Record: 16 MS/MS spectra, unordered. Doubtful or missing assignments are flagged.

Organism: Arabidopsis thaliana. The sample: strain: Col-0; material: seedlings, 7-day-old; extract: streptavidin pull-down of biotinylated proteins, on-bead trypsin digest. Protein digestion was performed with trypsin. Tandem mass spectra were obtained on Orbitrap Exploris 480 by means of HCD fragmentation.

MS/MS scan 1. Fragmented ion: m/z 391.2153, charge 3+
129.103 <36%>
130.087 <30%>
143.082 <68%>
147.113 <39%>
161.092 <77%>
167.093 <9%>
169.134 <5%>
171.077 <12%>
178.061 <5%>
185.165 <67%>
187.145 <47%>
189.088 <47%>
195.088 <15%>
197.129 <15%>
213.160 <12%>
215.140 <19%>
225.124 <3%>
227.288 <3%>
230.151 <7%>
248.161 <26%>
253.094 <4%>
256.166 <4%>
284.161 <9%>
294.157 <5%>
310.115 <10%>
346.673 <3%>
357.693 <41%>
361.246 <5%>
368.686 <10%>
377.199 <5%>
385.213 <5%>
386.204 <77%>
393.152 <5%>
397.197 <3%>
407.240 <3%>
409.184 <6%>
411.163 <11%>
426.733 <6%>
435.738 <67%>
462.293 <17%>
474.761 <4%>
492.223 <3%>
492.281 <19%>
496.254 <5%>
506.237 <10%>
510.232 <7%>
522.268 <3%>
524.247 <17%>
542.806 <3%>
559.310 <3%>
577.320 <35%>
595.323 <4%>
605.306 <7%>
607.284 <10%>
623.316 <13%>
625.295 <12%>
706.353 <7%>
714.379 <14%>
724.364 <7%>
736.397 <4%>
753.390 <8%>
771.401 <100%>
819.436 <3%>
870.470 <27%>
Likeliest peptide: STLVGHDTLTK [0.75]
Observed mass: 1170.624 Da
Peak assignments: 147.113 y1, 248.161 y2, 361.246 y3, 462.293 y4, 577.320 y5, 714.379 y6, 357.693 y6++, 771.401 y7, 386.204 y7++, 870.470 y8, 435.738 y8++, 492.281 y9++, 542.806 y10++, 189.088 b2, 595.323 b6, 129.103 y1-H2O, 130.087 y1-NH3, 230.151 y2-H2O, 559.310 y5-H2O, 753.390 y7-H2O, 377.199 y7-H2O++, 426.733 y8-H2O++, 171.077 b2-H2O, 284.161 b3-H2O, 346.673 b7-H2O++, 397.197 b8-H2O++, 161.092 a2, 385.213 p-H2O+++, 167.093 GH-CO internal, 185.165 LV-CO internal, 187.145 TL-CO internal, 195.088 GH internal, 197.129 TL-H2O internal, 213.160 LV internal, 215.140 TL internal, 253.094 HD internal, 294.157 VGH internal, 310.115 GHD internal, 407.240 LVGH internal, 409.184 VGHD internal, 411.163 GHDT internal

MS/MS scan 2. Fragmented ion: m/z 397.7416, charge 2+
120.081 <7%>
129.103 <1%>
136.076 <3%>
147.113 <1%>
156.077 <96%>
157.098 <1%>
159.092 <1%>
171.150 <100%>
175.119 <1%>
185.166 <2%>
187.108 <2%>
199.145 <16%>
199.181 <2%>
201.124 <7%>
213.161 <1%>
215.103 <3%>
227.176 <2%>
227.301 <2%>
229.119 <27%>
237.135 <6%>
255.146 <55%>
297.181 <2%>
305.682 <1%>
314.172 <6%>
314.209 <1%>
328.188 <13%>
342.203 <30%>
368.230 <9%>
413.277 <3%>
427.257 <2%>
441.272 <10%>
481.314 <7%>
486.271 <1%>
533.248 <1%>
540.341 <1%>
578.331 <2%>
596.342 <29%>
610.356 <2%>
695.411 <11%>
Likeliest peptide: VVDLIVH [0.99]
Calculated mass: 793.4698 Da
Mass error: -1.4 ppm
Intensity explained: 94%
Observed mass: 793.469 Da
Termini: one end was not made by the enzyme
Peak assignments: 156.077 y1, 255.146 y2, 368.230 y3, 481.314 y4, 596.342 y5, 695.411 y6, 199.145 b2, 314.172 b3, 427.257 b4, 540.341 b5, 237.135 y2-H2O, 578.331 y5-H2O, 171.150 a2, 185.166 IV-CO internal, 187.108 VD-CO internal, 199.181 LI-CO internal, 201.124 DL-CO internal, 213.161 IV internal, 215.103 VD internal, 227.176 LI internal, 229.119 DL internal, 328.188 VDL internal, 342.203 DLI internal, 441.272 VDLI internal

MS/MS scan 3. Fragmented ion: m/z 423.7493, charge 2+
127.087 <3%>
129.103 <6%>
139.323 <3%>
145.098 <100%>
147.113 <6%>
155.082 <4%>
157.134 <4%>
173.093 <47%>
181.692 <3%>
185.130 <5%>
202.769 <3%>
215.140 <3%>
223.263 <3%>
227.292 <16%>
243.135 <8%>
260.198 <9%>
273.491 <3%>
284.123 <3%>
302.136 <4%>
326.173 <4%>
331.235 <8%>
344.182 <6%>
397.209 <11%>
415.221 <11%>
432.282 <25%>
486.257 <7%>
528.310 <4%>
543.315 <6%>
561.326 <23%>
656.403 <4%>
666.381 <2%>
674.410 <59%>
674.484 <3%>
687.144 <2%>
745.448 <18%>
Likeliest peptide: TAELKLAT [0.99]
Calculated mass: 845.4858 Da
Mass error: -2.1 ppm
Intensity explained: 73%
Observed mass: 845.484 Da
Termini: one end was not made by the enzyme
Peak assignments: 432.282 y4, 674.410 y6, 745.448 y7, 173.093 b2, 302.136 b3, 415.221 b4, 543.315 b5, 656.403 b6, 155.082 b2-H2O, 284.123 b3-H2O, 397.209 b4-H2O, 145.098 a2, 157.134 LA-CO internal, 185.130 LA internal, 215.140 EL-CO internal, 243.135 EL internal

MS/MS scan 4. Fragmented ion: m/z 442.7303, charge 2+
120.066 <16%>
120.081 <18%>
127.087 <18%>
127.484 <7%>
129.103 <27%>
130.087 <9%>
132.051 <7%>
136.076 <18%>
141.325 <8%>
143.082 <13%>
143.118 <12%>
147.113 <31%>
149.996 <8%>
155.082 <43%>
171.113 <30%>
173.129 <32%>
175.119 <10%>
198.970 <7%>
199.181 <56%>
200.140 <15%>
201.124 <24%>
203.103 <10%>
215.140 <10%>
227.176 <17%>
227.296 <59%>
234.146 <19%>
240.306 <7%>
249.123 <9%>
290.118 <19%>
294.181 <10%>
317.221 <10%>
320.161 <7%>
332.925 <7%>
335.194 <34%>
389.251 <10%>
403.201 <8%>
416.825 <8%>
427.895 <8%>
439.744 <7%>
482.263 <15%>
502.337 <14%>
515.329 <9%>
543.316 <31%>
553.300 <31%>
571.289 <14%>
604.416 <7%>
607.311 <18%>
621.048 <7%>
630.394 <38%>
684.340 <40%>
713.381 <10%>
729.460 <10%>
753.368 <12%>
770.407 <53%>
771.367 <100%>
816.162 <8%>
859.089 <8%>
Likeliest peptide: ISMAFTSK [0.50] or LSMAFTSK [0.50]
Observed mass: 883.446 Da
Peak assignments, assuming the first: 147.113 y1, 234.146 y2, 335.194 y3, 482.263 y4, 553.300 y5, 684.340 y6, 771.367 y7, 201.124 b2, 403.201 b4, 129.103 y1-H2O, 130.087 y1-NH3, 753.368 y7-H2O, 173.129 a2, 290.118 SMA internal, 320.161 AFT internal, 120.081 Imm-F

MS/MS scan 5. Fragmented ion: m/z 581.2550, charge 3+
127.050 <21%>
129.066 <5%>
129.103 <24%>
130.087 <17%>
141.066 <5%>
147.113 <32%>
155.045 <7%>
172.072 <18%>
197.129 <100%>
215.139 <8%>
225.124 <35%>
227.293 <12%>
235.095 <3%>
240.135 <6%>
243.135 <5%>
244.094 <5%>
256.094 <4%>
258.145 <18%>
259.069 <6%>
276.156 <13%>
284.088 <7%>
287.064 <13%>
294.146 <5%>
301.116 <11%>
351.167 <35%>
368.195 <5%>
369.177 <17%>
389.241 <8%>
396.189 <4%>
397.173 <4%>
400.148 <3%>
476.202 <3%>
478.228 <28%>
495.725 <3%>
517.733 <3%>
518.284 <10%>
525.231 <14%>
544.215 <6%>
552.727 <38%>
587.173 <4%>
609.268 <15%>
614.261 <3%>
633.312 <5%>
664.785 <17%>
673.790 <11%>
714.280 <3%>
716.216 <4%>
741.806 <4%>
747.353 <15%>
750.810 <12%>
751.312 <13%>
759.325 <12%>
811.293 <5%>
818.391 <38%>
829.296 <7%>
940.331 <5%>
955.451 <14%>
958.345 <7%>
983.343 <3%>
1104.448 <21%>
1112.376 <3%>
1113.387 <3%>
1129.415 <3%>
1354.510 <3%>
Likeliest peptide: (pyro)-ELGNEIC(mmts)HANDELEK [0.70]
Observed mass: 1740.743 Da
Peak assignments: 147.113 y1, 276.156 y2, 389.241 y3, 518.284 y4, 633.312 y5, 747.353 y6, 818.391 y7, 955.451 y8, 478.228 y8++, 1104.448 y9, 552.727 y9++, 609.268 y10++, 673.790 y11++, 759.325 y13++, 225.124 b2, 396.189 b4, 525.231 b5, 129.103 y1-H2O, 130.087 y1-NH3, 258.145 y2-H2O, 544.215 y9-NH3++, 664.785 y11-H2O++, 750.810 y13-NH3++, 197.129 a2, 368.195 a4, 172.072 GN internal, 215.139 EI-CO internal, 243.135 EI internal, 244.094 NE internal, 259.069 C(mmts)H-CO internal, 287.064 C(mmts)H internal, 301.116 GNE internal, 400.148 IC(mmts)H internal, 751.312 y13-NH3++ 13C

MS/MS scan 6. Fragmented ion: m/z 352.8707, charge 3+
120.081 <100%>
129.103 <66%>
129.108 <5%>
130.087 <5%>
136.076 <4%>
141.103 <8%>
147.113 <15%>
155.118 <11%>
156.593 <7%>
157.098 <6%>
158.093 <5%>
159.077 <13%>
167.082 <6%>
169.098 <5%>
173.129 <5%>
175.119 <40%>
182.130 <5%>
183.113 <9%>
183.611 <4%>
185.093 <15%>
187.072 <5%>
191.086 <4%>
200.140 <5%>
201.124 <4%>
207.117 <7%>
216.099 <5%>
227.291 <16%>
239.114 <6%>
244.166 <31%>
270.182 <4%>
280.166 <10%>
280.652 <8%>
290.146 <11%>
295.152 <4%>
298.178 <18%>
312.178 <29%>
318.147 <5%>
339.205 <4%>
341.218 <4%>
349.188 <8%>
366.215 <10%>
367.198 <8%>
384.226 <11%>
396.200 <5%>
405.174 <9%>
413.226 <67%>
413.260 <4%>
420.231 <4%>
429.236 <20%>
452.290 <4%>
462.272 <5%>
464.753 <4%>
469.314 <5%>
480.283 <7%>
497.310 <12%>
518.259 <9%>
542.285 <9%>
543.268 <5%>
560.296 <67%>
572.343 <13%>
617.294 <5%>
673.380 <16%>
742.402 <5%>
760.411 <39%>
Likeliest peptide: KAPSIFTHR [0.99]
Calculated mass: 1055.5876 Da
Mass error: +2.5 ppm
Intensity explained: 69%
Observed mass: 1055.590 Da
Termini: one end was not made by the enzyme
Peak assignments: 175.119 y1, 312.178 y2, 156.593 y2++, 413.226 y3, 207.117 y3++, 560.296 y4, 280.652 y4++, 673.380 y5, 760.411 y6, 429.236 y7++, 464.753 y8++, 200.140 b2, 384.226 b4, 497.310 b5, 158.093 y1-NH3, 295.152 y2-NH3, 396.200 y3-NH3, 542.285 y4-H2O, 543.268 y4-NH3, 742.402 y6-H2O, 420.231 y7-H2O++, 182.130 b2-H2O, 183.113 b2-NH3, 280.166 b3-NH3, 366.215 b4-H2O, 367.198 b4-NH3, 183.611 b4-H2O++, 480.283 b5-NH3, 469.314 a5, 141.103 AP-CO internal, 157.098 PS-CO internal, 167.082 PS-H2O internal, 169.098 AP internal, 173.129 SI-CO internal, 185.093 PS internal, 201.124 SI internal, 239.114 TH internal, 298.178 PSI internal, 120.081 Imm-F

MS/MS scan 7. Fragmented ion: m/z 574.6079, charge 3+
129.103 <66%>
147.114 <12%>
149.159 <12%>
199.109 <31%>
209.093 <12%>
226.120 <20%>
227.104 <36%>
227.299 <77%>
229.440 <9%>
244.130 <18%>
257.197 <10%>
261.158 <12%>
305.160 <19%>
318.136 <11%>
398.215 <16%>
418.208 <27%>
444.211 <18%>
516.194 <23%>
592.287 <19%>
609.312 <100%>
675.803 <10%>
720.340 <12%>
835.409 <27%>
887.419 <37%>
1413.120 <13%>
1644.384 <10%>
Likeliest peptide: DKKPESSDPEPNHNK [0.99]
Calculated mass: 1720.8016 Da
Mass error: +0.1 ppm
Intensity explained: 73%
Observed mass: 1720.802 Da
Termini: one end was not made by the enzyme
Peak assignments: 147.114 y1, 261.158 y2, 398.215 y3, 609.312 y5, 305.160 y5++, 835.409 y7, 418.208 y7++, 675.803 y12++, 244.130 b2, 887.419 b8, 444.211 b8++, 129.103 y1-H2O, 592.287 y5-NH3, 720.340 y6-H2O, 226.120 b2-H2O, 227.104 b2-NH3, 257.197 KK internal, 516.194 PESSD internal

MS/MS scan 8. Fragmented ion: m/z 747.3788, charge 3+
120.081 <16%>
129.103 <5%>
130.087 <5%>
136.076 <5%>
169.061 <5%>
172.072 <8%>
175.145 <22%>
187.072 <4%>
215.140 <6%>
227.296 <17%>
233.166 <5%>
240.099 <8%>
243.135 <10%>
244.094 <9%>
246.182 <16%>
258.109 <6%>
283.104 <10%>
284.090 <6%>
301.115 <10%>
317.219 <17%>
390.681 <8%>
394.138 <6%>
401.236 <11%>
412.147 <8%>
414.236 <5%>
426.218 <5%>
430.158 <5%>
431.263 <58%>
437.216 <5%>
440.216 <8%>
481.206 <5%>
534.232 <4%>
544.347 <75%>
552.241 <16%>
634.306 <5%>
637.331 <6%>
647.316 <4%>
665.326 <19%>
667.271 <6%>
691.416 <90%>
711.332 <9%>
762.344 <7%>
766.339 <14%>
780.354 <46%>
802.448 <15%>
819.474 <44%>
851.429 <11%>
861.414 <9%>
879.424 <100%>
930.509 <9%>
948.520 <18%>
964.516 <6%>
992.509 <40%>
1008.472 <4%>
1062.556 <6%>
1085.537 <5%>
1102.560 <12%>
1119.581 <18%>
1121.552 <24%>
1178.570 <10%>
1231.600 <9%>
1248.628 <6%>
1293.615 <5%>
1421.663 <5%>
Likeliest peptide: none found
Observed mass: 2239.115 Da

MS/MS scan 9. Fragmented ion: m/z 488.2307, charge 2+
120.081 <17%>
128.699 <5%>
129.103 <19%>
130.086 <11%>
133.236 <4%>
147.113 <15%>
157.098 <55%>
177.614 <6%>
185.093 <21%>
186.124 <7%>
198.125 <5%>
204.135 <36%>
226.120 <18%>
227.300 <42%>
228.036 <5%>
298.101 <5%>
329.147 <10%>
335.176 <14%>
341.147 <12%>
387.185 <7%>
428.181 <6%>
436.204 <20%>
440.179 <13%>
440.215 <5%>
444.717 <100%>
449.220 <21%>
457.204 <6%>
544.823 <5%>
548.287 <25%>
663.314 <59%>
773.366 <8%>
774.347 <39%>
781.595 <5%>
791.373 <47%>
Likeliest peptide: SPQDVNMGK [0.99]
Calculated mass: 974.4491 Da
Mass error: -2.3 ppm
Intensity explained: 84%
Observed mass: 974.447 Da
Termini: one end was not made by the enzyme
Peak assignments: 147.113 y1, 204.135 y2, 335.176 y3, 449.220 y4, 548.287 y5, 663.314 y6, 791.373 y7, 444.717 y8++, 185.093 b2, 428.181 b4, 129.103 y1-H2O, 130.086 y1-NH3, 186.124 y2-H2O, 773.366 y7-H2O, 774.347 y7-NH3, 387.185 y7-H2O++, 436.204 y8-NH3++, 157.098 a2, 198.125 PQ-CO internal, 226.120 PQ internal, 329.147 DVN internal, 341.147 PQD internal, 440.215 PQDV internal, 457.204 QDVN internal

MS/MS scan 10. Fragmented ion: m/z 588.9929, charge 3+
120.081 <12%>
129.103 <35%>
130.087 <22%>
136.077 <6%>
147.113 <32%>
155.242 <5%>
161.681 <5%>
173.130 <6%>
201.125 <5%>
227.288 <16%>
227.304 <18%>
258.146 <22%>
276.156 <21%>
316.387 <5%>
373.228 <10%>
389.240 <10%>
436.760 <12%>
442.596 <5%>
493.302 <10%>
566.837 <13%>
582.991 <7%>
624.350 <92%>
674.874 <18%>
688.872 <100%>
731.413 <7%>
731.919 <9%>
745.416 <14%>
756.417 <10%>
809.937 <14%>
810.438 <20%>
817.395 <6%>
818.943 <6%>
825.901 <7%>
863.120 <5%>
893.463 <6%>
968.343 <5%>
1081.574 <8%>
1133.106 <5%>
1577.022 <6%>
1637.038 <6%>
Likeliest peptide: RRPYSVILFDEIEK [0.50] or RRPYTVVLFDEIEK [0.40]
Observed mass: 1763.957 Da
Peak assignments, assuming the first: 147.113 y1, 276.156 y2, 389.240 y3, 893.463 y7, 436.760 b7++, 493.302 b8++, 566.837 b9++, 624.350 b10++, 688.872 b11++, 745.416 b12++, 809.937 b13++, 129.103 y1-H2O, 130.087 y1-NH3, 258.146 y2-H2O, 582.991 p-H2O+++, 120.081 Imm-F, 136.077 Imm-Y, 810.438 b13++ 13C

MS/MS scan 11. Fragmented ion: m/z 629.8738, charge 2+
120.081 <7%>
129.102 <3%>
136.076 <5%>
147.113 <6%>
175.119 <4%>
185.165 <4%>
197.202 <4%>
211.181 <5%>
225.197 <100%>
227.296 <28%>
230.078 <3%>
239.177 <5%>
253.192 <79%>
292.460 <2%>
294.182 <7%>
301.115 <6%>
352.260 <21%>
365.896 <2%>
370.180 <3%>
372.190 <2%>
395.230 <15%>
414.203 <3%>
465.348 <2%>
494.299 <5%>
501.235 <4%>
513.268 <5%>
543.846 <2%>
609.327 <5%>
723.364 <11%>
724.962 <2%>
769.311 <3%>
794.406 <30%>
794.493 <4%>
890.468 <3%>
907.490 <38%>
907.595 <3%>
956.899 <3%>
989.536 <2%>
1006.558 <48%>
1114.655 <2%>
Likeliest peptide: (+26)-LLVIANDVTFK [0.80]
Observed mass: 1257.733 Da
Peak assignments: 147.113 y1, 294.182 y2, 395.230 y3, 494.299 y4, 609.327 y5, 723.364 y6, 794.406 y7, 907.490 y8, 1006.558 y9, 253.192 b2, 352.260 b3, 465.348 b4, 129.102 y1-H2O, 890.468 y8-NH3, 989.536 y9-NH3, 225.197 a2, 230.078 ND internal, 301.115 AND internal, 414.203 IAND internal, 120.081 Imm-F

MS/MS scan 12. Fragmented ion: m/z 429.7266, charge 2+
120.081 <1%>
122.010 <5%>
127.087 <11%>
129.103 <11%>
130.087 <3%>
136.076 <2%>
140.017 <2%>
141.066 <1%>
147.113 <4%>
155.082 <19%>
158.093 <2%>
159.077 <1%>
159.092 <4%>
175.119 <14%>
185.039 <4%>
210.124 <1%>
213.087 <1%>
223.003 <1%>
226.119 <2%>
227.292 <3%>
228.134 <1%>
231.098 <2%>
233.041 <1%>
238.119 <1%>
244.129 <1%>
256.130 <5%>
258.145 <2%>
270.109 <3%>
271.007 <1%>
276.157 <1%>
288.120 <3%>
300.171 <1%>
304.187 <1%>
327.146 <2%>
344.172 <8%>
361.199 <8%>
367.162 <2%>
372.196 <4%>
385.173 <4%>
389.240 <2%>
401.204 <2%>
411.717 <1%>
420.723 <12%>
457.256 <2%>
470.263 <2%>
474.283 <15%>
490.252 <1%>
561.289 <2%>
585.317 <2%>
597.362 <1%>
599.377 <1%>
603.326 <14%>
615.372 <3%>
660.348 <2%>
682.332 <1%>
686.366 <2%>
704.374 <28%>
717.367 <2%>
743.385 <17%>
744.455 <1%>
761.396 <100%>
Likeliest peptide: PGTEIWR [0.99]
Calculated mass: 857.4396 Da
Mass error: -1.1 ppm
Intensity explained: 81%
Observed mass: 857.439 Da
Peak assignments: 175.119 y1, 361.199 y2, 474.283 y3, 603.326 y4, 704.374 y5, 761.396 y6, 155.082 b2, 256.130 b3, 385.173 b4, 158.093 y1-NH3, 344.172 y2-NH3, 457.256 y3-NH3, 585.317 y4-H2O, 686.366 y5-H2O, 743.385 y6-H2O, 372.196 y6-H2O++, 238.119 b3-H2O, 367.162 b4-H2O, 127.087 a2, 228.134 a3, 420.723 p-H2O++, 141.066 GT-H2O internal, 159.077 GT internal, 213.087 TE-H2O internal, 231.098 TE internal, 270.109 GTE-H2O internal, 288.120 GTE internal, 300.171 IW internal, 401.204 GTEI internal, 159.092 Imm-W

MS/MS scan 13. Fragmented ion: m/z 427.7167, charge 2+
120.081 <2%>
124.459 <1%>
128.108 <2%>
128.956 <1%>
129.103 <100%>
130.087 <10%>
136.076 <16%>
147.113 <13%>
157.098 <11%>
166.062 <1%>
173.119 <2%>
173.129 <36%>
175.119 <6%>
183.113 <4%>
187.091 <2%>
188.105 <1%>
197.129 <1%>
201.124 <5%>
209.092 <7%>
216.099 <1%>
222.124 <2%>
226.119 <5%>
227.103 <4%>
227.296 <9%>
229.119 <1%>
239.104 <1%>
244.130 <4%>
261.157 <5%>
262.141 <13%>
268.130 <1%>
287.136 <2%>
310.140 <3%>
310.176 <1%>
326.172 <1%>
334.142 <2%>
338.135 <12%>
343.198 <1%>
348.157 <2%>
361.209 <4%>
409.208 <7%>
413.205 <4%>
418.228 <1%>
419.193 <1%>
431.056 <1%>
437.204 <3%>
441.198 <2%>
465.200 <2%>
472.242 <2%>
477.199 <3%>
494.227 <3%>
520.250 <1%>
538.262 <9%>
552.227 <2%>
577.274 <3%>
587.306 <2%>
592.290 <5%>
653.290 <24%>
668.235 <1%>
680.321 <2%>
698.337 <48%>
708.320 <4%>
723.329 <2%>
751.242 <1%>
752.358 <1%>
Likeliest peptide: GVE(-h2o)PEVDK [0.80] or GVEPE(-h2o)VDK [0.05]
Observed mass: 853.419 Da
Peak assignments, assuming the first: 147.113 y1, 262.141 y2, 361.209 y3, 587.306 y5, 698.337 y6, 157.098 b2, 268.130 b3, 494.227 b5, 708.320 b7, 130.087 y1-NH3, 244.130 y2-H2O, 343.198 y3-H2O, 472.242 y4-H2O, 680.321 y6-H2O, 129.103 a2, 201.124 EV-CO internal, 209.092 E(-h2o)P internal, 227.103 PE internal, 229.119 EV internal, 326.172 PEV internal, 338.135 E(-h2o)PE internal, 437.204 VE(-h2o)PE internal, 441.198 PEVD internal

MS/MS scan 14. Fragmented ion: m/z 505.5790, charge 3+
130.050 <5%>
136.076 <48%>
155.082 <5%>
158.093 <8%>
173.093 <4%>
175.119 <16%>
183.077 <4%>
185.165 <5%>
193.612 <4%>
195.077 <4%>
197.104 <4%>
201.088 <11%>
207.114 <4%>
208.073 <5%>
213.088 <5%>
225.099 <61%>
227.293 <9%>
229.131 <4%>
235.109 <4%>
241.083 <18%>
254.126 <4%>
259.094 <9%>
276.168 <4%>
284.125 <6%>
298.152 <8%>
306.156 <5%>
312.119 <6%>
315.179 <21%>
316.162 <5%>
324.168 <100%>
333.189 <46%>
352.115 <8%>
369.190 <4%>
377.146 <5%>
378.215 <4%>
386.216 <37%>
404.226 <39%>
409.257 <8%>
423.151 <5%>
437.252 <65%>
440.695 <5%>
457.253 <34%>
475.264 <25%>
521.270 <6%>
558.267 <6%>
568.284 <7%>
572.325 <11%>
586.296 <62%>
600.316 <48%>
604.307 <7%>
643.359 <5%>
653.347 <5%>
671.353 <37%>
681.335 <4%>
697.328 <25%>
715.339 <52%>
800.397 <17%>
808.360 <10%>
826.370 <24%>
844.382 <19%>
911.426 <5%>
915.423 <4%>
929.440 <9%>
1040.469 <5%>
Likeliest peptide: unknown
Observed mass: 1513.715 Da

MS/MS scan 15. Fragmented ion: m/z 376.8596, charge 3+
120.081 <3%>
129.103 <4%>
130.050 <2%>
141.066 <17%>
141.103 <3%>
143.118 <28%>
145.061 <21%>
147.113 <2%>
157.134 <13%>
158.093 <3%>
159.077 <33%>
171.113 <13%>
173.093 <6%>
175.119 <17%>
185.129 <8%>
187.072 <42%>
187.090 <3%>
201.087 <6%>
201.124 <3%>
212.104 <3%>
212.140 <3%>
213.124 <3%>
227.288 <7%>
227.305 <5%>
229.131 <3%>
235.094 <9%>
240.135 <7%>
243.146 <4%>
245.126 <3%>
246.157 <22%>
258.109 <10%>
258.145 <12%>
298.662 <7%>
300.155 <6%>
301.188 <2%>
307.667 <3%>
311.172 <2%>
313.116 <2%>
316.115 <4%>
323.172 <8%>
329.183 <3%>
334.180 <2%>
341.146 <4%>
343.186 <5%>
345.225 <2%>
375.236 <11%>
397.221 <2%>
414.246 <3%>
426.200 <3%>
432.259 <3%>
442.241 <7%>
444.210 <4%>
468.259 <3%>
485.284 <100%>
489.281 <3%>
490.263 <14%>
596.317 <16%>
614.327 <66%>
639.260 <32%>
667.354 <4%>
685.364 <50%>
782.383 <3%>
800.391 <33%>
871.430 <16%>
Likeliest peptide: SGLADAEAS(-h2o)VAR [0.90]
Calculated mass: 1127.5571 Da
Mass error: -0.1 ppm
Intensity explained: 82%
Observed mass: 1127.557 Da
Peak assignments: 175.119 y1, 246.157 y2, 345.225 y3, 414.246 y4, 485.284 y5, 243.146 y5++, 614.327 y6, 307.667 y6++, 685.364 y7, 343.186 y7++, 800.391 y8, 871.430 y9, 145.061 b2, 258.145 b3, 329.183 b4, 444.210 b5, 158.093 y1-NH3, 229.131 y2-NH3, 397.221 y4-NH3, 468.259 y5-NH3, 596.317 y6-H2O, 298.662 y6-H2O++, 667.354 y7-H2O, 334.180 y7-H2O++, 782.383 y8-H2O, 240.135 b3-H2O, 311.172 b4-H2O, 426.200 b5-H2O, 301.188 a4, 141.066 AS(-h2o) internal, 143.118 GL-CO internal, 157.134 LA-CO internal, 159.077 AD-CO internal, 171.113 GL internal, 173.093 AE-CO internal, 185.129 LA internal, 187.072 AD internal, 201.087 AE internal, 258.109 ADA internal, 300.155 LAD internal, 316.115 DAE internal, 341.146 AEAS(-h2o) internal

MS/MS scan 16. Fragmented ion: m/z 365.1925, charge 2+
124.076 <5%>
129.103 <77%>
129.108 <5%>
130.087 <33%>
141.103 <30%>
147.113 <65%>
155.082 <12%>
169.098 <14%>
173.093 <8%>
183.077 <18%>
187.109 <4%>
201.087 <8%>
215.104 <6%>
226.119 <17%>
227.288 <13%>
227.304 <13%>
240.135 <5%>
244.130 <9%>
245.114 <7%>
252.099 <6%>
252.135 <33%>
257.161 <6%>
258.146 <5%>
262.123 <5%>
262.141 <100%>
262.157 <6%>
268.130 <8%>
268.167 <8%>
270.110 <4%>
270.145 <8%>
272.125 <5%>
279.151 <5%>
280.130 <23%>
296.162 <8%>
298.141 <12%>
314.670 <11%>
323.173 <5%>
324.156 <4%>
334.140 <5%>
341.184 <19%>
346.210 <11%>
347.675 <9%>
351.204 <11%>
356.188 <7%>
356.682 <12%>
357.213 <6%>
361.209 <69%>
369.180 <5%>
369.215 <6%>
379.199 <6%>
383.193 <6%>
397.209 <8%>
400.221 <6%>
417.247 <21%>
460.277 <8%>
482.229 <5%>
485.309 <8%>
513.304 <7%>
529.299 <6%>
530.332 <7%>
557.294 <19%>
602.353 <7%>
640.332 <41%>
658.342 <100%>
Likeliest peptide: AES(-h2o)VVDK [0.50] or AE(-h2o)SVVDK [0.40]
Observed mass: 728.370 Da
Peak assignments, assuming the first: 147.113 y1, 262.141 y2, 361.209 y3, 460.277 y4, 529.299 y5, 658.342 y6, 201.087 b2, 270.110 b3, 369.180 b4, 129.103 y1-H2O, 130.087 y1-NH3, 244.130 y2-H2O, 245.114 y2-NH3, 640.332 y6-H2O, 183.077 b2-H2O, 252.099 b3-H2O, 173.093 a2, 341.184 a4, 356.188 p-H2O++, 356.682 p-NH3++, 141.103 S(-h2o)V-CO internal, 169.098 S(-h2o)V internal, 187.109 VD-CO internal, 215.104 VD internal, 268.167 S(-h2o)VV internal, 280.130 ES(-h2o)V-H2O internal, 298.141 ES(-h2o)V internal, 383.193 S(-h2o)VVD internal, 397.209 ES(-h2o)VV internal